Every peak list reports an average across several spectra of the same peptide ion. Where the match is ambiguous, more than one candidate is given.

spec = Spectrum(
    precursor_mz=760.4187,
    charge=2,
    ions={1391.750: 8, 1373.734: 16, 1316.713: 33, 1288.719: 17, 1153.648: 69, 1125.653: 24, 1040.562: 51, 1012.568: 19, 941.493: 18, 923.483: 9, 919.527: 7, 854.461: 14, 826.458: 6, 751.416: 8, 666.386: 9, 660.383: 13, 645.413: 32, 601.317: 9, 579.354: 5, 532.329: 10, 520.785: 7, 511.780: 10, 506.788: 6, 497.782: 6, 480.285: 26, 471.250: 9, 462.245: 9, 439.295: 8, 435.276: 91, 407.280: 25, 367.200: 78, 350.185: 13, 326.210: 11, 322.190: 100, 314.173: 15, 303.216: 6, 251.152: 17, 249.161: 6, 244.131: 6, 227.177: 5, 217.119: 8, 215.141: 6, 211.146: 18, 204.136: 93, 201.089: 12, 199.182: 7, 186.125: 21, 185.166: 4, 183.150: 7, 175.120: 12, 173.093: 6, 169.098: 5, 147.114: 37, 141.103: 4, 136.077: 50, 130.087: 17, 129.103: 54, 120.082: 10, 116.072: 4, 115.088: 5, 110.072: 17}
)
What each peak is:
ion	m/z
y1 +K	147.114
y2 +G	204.136
y3 +Y	367.200
y4 +L	480.285
y5 +V	579.354
y6 +S	666.386
y9 +GPV	919.527
y12^2+ +IMR	660.383
b2 +AE	201.089
b3 +I	314.173
b5 +MR	601.317
b8 +GPV	854.461
b9 +S	941.493
b9^2+	471.250
b10 +V	1040.562
b10^2+	520.785
b11 +L	1153.648
b12 +Y	1316.713
b13 +G	1373.734
y1-18	129.103
y1-17	130.087
y2-18	186.125
b9-18	923.483
b9-18^2+	462.245
b10-18^2+	511.780
a2	173.093
a8	826.458
a10	1012.568
a11	1125.653
a12	1288.719
parent-18^2+	751.416
imm(Y)	136.077
Call: AEIMRGPVSVLYGK
Certainty: 0.99
Elemental formula: C68H114N18O19S | Monoisotopic mass: 1518.8228 Da | Explained intensity: 63% | Bond coverage: 9 of 13 | Protein match: Ferrichrome outer membrane transporter/phage receptor (fhuA, P06971) | Residues: 162-175

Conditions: Taxonomy: Escherichia coli. Method used for fragmentation: HCD.